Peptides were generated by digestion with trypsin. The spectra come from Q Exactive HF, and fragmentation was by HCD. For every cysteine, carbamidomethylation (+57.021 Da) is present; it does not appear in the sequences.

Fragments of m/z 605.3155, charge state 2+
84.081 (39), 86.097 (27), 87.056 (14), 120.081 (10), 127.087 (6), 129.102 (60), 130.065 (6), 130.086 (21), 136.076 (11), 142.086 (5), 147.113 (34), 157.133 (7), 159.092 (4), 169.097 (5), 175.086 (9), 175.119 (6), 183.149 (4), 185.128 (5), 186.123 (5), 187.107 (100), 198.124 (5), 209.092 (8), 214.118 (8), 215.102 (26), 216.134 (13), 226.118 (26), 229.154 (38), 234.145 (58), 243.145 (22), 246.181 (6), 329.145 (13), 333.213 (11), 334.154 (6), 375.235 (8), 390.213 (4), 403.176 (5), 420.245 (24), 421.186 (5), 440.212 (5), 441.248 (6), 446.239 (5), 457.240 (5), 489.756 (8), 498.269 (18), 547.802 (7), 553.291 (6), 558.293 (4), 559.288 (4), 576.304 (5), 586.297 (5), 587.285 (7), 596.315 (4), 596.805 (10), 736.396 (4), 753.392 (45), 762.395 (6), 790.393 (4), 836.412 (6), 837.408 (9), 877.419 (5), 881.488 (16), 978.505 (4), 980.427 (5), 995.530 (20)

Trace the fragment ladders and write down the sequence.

The 2+ precursor ion, m/z 605.3155, has neutral mass 1208.616 Da.

y ladder, read from the C-terminal end, beginning with water plus a proton (19.018):
y1 147.113: +128.095 = K
y2 234.145: +87.032 = S
y3 333.213: +99.068 = V
y4 420.245: +87.032 = S
y6 753.392: +333.147 = a gap that could be F + W
y7 881.488: +128.096 = K
y8 995.530: +114.042 = N
Taking the last y ion from MH+ leaves 214.09 = a gap that could be D + V

b series, read from the N-terminus, beginning at a proton (1.007):
b2 215.102: +214.095 = a gap that could be D + V
b3 329.145: +114.043 = N
b4 457.240: +128.095 = K
b6 790.393: +333.153 = a gap that could be F + W
b7 877.419: +87.026 = S
Remaining mass between the last b ion and MH+ - H2O: 314.19 = a gap that could be K + W

Partial sequence: <gap 214.095>NK<gap 333.153>SVSK.

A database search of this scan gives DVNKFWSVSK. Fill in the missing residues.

- DV: calculated 214.095, observed 214.095
- FW: calculated 333.148, observed 333.153
Whole peptide: calculated 1208.619 Da, measured 1208.616.

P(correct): 0.99
Ions assigned: y1 = 147.11; y2 = 234.15; y3 = 333.21; y4 = 420.25; y6 = 753.39; y7 = 881.49; y7^2+ = 441.25; y8 = 995.53; y8^2+ = 498.27; y9^2+ = 547.80; b2 = 215.10; b3 = 329.15; b4 = 457.24; b6 = 790.39; b7 = 877.42; y1-H2O = 129.10; y1-NH3 = 130.09; y2-H2O = 216.13; y8-NH3 = 978.51; y8-NH3^2+ = 489.76; b4-NH3 = 440.21; b5-H2O = 586.30; b5-NH3 = 587.29; a2 = 187.11; a6 = 762.40; precursor-H2O^2+ = 596.32; precursor-NH3^2+ = 596.81; int VN-CO = 186.12; int VN = 214.12; int NK = 243.15; int FW = 334.15; int NKF = 390.21; int FWS-H2O = 403.18; int FWS = 421.19; imm. K-NH3 = 84.08; imm. N = 87.06; imm. F = 120.08; imm. W = 159.09